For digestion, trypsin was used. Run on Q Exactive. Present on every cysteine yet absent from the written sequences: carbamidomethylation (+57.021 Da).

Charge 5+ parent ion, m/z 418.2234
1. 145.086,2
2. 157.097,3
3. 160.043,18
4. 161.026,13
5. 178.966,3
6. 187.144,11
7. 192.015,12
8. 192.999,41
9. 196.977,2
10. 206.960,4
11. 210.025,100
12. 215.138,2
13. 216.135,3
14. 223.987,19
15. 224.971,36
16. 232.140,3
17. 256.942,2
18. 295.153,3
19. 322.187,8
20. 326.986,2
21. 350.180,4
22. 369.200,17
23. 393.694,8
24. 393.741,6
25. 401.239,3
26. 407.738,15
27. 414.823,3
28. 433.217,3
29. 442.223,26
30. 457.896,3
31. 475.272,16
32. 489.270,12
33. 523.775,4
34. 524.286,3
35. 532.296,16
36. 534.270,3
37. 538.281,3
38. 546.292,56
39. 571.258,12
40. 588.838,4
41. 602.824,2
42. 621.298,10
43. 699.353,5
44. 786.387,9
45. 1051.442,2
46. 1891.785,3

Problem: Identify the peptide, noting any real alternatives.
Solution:
1. RQLRPYYNLPSKSDHGR (0.99)

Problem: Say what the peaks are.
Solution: b8²⁺ = 546.29 | y8²⁺ = 442.22 | y3 = 369.20 | b6²⁺ = 407.74 | b7²⁺ = 489.27 | y5 = 571.26 | y7 = 786.39 | y7²⁺ = 393.69 | y6 = 699.35 | y6²⁺ = 350.18 | y8-H2O²⁺ = 433.22 | y2 = 232.14 | precursor-NH3⁵⁺ = 414.82 | y8³⁺ = 295.15

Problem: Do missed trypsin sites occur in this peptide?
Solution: Total missed: 2 (after R1 and K12).

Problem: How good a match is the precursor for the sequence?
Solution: The calculated m/z is 418.2237, so the error is -0.7 ppm.

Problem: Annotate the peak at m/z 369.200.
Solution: m/z 369.200 is y3: the last 3 residues (HGR), charge 1+.